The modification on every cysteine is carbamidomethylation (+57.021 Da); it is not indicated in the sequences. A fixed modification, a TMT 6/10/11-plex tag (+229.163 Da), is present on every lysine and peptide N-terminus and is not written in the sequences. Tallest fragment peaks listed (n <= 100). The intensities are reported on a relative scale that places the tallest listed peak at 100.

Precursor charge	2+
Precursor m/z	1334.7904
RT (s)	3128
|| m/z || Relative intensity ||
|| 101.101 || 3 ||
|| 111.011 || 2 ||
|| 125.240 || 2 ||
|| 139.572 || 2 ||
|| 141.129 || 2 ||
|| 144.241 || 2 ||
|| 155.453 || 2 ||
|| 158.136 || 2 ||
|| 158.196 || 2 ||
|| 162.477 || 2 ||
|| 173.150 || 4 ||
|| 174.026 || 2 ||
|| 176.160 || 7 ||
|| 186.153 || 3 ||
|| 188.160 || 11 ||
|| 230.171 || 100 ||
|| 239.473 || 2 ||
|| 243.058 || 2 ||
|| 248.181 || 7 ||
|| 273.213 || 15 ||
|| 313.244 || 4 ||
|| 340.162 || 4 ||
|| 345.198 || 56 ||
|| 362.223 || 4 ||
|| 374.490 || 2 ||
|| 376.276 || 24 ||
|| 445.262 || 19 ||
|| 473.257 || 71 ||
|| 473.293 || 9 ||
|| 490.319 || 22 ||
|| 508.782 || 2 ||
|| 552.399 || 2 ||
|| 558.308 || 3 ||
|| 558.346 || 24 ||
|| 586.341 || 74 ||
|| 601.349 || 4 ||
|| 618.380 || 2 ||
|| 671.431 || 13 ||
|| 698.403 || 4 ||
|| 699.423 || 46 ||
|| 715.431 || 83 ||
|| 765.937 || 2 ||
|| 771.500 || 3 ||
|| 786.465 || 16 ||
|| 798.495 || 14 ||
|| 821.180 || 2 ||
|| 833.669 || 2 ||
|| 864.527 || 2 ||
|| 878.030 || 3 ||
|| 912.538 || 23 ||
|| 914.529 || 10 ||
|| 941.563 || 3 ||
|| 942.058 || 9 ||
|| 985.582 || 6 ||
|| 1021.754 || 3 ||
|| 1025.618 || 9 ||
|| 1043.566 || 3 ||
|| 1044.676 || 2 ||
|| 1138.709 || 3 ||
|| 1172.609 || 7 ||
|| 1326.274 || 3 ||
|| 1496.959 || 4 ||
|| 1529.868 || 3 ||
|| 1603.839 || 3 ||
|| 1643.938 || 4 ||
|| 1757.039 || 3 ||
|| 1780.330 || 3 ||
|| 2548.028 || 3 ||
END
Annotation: 376.28 (y1 +K); 490.32 (y2 +N); 618.38 (y3 +Q); 715.43 (y4 +P); 786.47 (y5 +A); 914.53 (y6 +Q); 1043.57 (y7 +E); 1172.61 (y8 +E); 1529.87 (y9 +K); 345.20 (b1 +D); 473.26 (b2 +Q); 586.34 (b3 +L); 699.42 (b4 +I); 798.50 (b5 +V); 912.54 (b6 +N); 1025.62 (b7 +L); 1138.71 (b8 +L); 941.56 (b12²⁺); 473.29 (y2-NH3); 601.35 (y3-NH3); 698.40 (y4-NH3); 445.26 (a2); 558.35 (a3); 671.43 (a4); 340.16 (PQN internal); 230.17 (cleaved tag); 942.06 (b12²⁺+i)
Peptide matches:
- DQLIVNLLKEEQAPQNK selected as M+1 | 90%
Mods: only the fixed ones
Formula: C110[13C]12H206N27[15N]3O35
Monoisotopic mass: 2666.5576 Da
Explained intensity: 83%
Bonds covered: 16 of 16
Observed mass: 2667.566 Da (M+1 peak)
Order not shown by the fragments: none

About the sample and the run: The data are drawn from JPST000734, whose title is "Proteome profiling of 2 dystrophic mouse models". organism=Mus musculus. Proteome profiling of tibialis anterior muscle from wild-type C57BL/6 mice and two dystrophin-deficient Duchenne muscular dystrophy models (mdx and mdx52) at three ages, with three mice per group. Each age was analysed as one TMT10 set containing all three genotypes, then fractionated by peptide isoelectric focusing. Experimental condition: strain: C57BL/6 background; material: tibialis anterior muscle; health: mixed: healthy and Duchenne muscular dystrophy models; time: 80 weeks of age; multiplexed genotypes: wild type, mdx, mdx52 (3 mice each); fraction: IEF fraction 60. The digesting enzyme was trypsin. For these measurements the instrument was Q Exactive and fragmentation was done by HCD.